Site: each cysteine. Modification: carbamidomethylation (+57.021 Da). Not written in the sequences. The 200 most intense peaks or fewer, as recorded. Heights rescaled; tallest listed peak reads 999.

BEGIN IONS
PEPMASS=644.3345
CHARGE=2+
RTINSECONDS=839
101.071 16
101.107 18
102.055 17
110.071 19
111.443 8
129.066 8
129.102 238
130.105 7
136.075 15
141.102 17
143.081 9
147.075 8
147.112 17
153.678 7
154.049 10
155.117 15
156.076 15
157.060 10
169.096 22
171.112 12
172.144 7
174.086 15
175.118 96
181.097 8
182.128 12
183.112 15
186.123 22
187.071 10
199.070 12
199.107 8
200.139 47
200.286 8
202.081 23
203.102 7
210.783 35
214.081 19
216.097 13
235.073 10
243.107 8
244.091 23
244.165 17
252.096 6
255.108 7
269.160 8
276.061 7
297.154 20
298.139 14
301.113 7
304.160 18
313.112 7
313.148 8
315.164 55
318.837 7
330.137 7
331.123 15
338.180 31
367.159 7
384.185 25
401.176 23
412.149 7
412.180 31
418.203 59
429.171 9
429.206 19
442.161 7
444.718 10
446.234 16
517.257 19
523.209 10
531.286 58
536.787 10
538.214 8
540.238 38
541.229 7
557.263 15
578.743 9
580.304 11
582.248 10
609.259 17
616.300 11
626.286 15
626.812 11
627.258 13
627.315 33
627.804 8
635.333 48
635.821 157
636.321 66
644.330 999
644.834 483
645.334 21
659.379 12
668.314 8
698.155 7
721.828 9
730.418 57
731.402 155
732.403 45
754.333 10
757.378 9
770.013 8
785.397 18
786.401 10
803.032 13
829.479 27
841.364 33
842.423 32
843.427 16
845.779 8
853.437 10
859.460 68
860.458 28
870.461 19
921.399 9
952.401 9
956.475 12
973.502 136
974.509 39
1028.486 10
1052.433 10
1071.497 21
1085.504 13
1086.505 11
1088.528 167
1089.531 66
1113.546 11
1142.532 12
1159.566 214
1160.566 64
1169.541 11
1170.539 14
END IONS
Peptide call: KADNQSLINER (confidence 99%)
Modifications: none
Error: -2.7 ppm
Explained intensity: 73%
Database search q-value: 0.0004
Protein: GRIP and coiled-coil domain-containing protein 2-like (LOC116301995, A0A6P8IJG5)
Neutral mass: 1286.654 Da
Identified fragments:
101.071  immonium Q
101.107  a1
102.055  immonium E
172.144  a2
175.118  y1
182.128  b2-H2O
183.112  b2-NH3
187.071  internal AD
200.139  b2
216.097  internal QS
243.107  internal NQ
244.091  internal NE
297.154  b3-H2O
298.139  b3-NH3
301.113  internal ADN
304.160  y2
315.164  b3
330.137  internal NQS
401.176  y3-NH3
412.180  b4-NH3
418.203  y3
429.171  internal ADNQ
429.206  b4
531.286  y4
540.238  b5-NH3
557.263  b5
626.286  b6-H2O
635.333  precursor-H2O²⁺
635.821  precursor-NH3²⁺
636.321  precursor-NH3²⁺ 13C
644.330  precursor²⁺
644.834  precursor²⁺ 13C
645.334  precursor²⁺ 13C2
731.402  y6
732.403  y6 13C
757.378  b7
853.437  b8-NH3
859.460  y7
860.458  y7 13C
870.461  b8
956.475  y8-NH3
973.502  y8
974.509  y8 13C
1071.497  y9-NH3
1088.528  y9
1089.531  y9 13C
1113.546  b10
1142.532  y10-NH3
1159.566  y10
1160.566  y10 13C

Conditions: The origin of the sample is Actinia fragacea. Recorded for this sample: extract: SDT buffer protein extract, trypsin digest. The proteins were cleaved with trypsin. For these measurements the instrument was Q Exactive HF.